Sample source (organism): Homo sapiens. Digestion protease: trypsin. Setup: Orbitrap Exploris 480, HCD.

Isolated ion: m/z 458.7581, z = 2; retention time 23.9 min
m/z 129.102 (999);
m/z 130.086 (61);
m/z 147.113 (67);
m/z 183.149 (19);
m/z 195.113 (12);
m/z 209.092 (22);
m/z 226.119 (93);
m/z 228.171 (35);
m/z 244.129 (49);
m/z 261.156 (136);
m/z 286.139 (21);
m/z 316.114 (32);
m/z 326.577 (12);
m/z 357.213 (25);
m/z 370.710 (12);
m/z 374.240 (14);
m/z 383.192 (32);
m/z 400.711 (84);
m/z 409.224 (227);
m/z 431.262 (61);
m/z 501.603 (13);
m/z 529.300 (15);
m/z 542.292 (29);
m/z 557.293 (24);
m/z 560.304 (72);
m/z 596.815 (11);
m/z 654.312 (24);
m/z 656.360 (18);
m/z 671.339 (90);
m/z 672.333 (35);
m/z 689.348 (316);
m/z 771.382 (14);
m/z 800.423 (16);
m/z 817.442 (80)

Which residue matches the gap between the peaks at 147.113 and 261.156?
The peaks are 114.043 apart, matching asparagine (N) with residue mass 114.043.

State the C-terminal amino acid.
The residue is lysine (K).

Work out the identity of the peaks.
147.11,y1
261.16,y2
374.24,y3
431.26,y4
560.30,y5
689.35,y6
817.44,y7
409.22,y7++
228.17,b2
357.21,b3
656.36,b6
129.10,y1-H2O
130.09,y1-NH3
244.13,y2-NH3
542.29,y5-H2O
671.34,y6-H2O
800.42,y7-NH3
400.71,y7-NH3++
316.11,int. EEG

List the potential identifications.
{"VKEEGINK": "near certain, 99%"}

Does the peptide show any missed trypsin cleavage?
Number missed: 1, directly after K2.

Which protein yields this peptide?
Poly [ADP-ribose] polymerase 1 (PARP1, P09874), residues 511 to 518.